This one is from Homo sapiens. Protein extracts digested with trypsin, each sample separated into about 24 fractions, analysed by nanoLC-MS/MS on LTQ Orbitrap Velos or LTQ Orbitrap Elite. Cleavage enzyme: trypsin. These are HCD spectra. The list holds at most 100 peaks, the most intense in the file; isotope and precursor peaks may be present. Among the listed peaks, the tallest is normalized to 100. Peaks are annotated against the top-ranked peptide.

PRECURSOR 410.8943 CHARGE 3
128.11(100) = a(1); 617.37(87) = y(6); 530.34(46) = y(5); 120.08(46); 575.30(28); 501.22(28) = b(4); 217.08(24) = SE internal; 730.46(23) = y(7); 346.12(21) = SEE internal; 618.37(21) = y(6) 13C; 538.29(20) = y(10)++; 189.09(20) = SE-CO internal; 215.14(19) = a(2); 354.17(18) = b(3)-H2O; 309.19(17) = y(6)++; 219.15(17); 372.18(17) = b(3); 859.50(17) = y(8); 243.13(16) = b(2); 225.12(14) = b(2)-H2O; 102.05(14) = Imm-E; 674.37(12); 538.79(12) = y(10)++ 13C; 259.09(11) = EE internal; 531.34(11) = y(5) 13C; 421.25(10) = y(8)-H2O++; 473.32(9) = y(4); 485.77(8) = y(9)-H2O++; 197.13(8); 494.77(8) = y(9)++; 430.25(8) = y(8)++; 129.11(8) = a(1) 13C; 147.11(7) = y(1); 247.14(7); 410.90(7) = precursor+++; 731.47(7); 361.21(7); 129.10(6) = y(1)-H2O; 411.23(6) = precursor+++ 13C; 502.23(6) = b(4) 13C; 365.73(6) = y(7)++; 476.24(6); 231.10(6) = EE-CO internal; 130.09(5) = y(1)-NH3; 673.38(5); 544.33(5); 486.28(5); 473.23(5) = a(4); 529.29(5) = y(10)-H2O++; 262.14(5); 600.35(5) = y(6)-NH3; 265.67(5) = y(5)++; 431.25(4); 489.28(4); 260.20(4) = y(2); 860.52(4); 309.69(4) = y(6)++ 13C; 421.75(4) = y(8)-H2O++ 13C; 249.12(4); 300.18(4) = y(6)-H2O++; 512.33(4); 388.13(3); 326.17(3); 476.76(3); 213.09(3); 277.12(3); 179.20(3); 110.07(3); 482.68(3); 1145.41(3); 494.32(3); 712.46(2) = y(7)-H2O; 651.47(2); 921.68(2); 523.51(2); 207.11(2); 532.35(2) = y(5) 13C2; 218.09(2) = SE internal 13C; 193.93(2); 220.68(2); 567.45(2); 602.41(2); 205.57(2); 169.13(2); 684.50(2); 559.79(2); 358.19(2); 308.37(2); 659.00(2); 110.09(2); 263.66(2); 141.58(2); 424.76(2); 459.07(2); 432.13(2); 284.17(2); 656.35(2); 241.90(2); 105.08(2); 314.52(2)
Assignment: (ac)-LSEELSGGRLK, favoured, 80%; or (ac)-LSEELSGGRIK, outside chance, 15%
Mass alone cannot separate the I and L versions.
Measured neutral mass: 1229.661 Da